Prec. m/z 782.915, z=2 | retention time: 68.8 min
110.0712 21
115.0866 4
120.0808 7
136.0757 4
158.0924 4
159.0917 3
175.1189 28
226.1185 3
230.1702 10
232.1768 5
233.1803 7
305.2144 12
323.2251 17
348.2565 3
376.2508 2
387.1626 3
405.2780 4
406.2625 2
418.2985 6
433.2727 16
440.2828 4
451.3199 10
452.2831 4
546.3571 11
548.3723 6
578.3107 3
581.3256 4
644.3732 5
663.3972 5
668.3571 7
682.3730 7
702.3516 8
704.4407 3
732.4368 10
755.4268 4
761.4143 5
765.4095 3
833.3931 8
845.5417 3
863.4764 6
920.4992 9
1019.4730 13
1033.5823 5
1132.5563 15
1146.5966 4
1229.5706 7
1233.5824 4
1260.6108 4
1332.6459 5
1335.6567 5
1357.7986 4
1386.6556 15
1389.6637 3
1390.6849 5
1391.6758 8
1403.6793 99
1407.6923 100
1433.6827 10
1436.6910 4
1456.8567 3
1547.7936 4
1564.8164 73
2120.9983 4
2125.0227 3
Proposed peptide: [TMTpro]-QLWMGLQNDR
Estimated confidence: 0.99
Lower-ranked matches: none close
Modified residues: a TMTpro tag on the N-terminus | Matched intensity: 34% | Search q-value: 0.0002 | Organism: Rattus norvegicus | Precursor neutral mass: 1563.815 Da
Interpreted peaks:
- y1-NH3, 158.0924
- immonium W, 159.0917
- y1, 175.1189
- cleaved tag, 305.2144
- y3-NH3, 387.1626
- a1, 405.2780
- b1, 433.2727
- b2, 546.3571
- y6, 702.3516
- a3, 704.4407
- b3, 732.4368
- y7, 833.3931
- b4, 863.4764
- b5, 920.4992
- y8, 1019.4730
- b6, 1033.5823
- y9, 1132.5563
- precursor, 1564.8164

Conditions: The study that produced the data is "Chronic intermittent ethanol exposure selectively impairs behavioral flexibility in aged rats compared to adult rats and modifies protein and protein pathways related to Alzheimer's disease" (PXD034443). The sample under study is from Rattus norvegicus. Recorded for this sample: material: hippocampus; time: aged (70 weeks old at start); tmt mix: ethanol gavage and water gavage rats; fraction: 11. Enzyme used for proteolysis: trypsin. Measured on Q Exactive HF.